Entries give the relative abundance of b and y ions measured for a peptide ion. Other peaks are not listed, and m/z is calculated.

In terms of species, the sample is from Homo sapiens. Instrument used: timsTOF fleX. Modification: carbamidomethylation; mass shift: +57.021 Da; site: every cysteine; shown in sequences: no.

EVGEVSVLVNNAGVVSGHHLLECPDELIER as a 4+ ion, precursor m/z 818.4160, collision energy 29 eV
229.118 (int. 51) = b2,
286.140 (int. 56) = b3,
415.182 (int. 62) = b4,
417.246 (int. 67) = y3,
436.230 (int. 18) = y7^2,
514.251 (int. 100) = b5,
601.283 (int. 48) = b6,
700.351 (int. 43) = b7,
813.435 (int. 20) = b8,
871.452 (int. 38) = y7,
874.452 (int. 32) = b18^2,
902.936 (int. 71) = y15^2,
952.470 (int. 49) = y16^2,
1002.004 (int. 62) = y17^2,
1030.515 (int. 48) = y18^2,
1031.483 (int. 40) = y8,
1066.034 (int. 50) = y19^2,
1123.055 (int. 52) = y20^2,
1140.589 (int. 33) = b11,
1180.077 (int. 61) = y21^2,
1211.627 (int. 42) = b12,
1229.611 (int. 48) = y22^2,
1273.609 (int. 35) = y10,
1367.717 (int. 30) = b14

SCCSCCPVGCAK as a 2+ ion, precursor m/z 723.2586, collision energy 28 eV
218.150 (int. 12) = y2,
248.070 (int. 22) = b2,
378.181 (int. 20) = y3,
408.101 (int. 37) = b3,
435.202 (int. 68) = y4,
495.133 (int. 20) = b4,
534.270 (int. 8) = y5,
631.323 (int. 100) = y6,
655.163 (int. 50) = b5,
791.354 (int. 70) = y7,
815.194 (int. 35) = b6,
912.247 (int. 5) = b7,
951.385 (int. 32) = y8,
1011.315 (int. 44) = b8,
1038.417 (int. 67) = y9,
1068.337 (int. 11) = b9,
1198.447 (int. 40) = y10,
1228.367 (int. 9) = b10,
1299.404 (int. 5) = b11

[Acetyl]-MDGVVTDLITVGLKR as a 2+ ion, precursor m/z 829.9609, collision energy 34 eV
445.175 (int. 25) = b4,
544.244 (int. 60) = b5,
572.388 (int. 15) = y5,
673.436 (int. 100) = y6,
760.318 (int. 85) = b7,
786.520 (int. 32) = y7,
899.604 (int. 55) = y8,
1115.678 (int. 42) = y10

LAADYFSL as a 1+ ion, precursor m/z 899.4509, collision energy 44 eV
371.193 (int. 46) = b4,
534.256 (int. 79) = b5,
644.293 (int. 53) = y5,
681.324 (int. 100) = b6,
715.330 (int. 75) = y6,
768.356 (int. 76) = b7,
786.367 (int. 100) = y7

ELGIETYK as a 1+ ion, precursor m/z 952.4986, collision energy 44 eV
310.176 (int. 46) = y2,
411.224 (int. 91) = y3,
540.266 (int. 66) = y4,
643.330 (int. 45) = b6,
710.372 (int. 100) = y6,
806.393 (int. 18) = b7,
823.456 (int. 38) = y7

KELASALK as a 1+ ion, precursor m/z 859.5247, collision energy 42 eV
418.266 (int. 89) = y4,
489.303 (int. 12) = y5,
529.298 (int. 33) = b5,
600.335 (int. 54) = b6,
602.387 (int. 54) = y6,
713.419 (int. 100) = b7,
731.430 (int. 42) = y7